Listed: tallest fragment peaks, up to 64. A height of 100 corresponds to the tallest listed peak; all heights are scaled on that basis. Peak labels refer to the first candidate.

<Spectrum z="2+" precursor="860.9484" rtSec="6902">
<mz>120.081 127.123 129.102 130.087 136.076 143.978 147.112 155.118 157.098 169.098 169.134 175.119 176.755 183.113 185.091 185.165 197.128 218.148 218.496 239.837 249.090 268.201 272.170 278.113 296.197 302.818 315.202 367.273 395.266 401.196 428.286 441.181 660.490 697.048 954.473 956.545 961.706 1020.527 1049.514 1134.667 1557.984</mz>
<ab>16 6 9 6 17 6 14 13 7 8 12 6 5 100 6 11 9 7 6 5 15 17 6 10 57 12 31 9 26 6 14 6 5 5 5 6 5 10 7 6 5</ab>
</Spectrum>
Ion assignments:
y1 +K: 147.112
y2 +A: 218.148
y3 +P: 315.202
y4 +L: 428.286
b2 +(+26)-VG: 183.113
b3 +I: 296.197
b4 +V: 395.266
y1-H2O: 129.102
y1-NH3: 130.087
a2: 155.118
a3: 268.201
a4: 367.273
int. PA: 169.098
int. YN: 278.113
immonium Y: 136.076
Best candidate: (+26)-VGIVYNYANASDLPAK, 90%
Modifications: an acetaldehyde adduct on the N-terminus
Monoisotopic mass: 1719.8832 Da
Error: -0.5 ppm
Share of listed intensity explained: 64%
Backbone bonds with an ion: 7 of 15
Neutral mass: 1719.882 Da

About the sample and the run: The study's record names Candida albicans and Proteus mirabilis HI4320. Conditions of this sample: strain: HI4320; medium: KBM cell culture medium; treatment: none (unconditioned medium); time: 5 h. Digestion was done with trypsin. The data come from Q Exactive HF.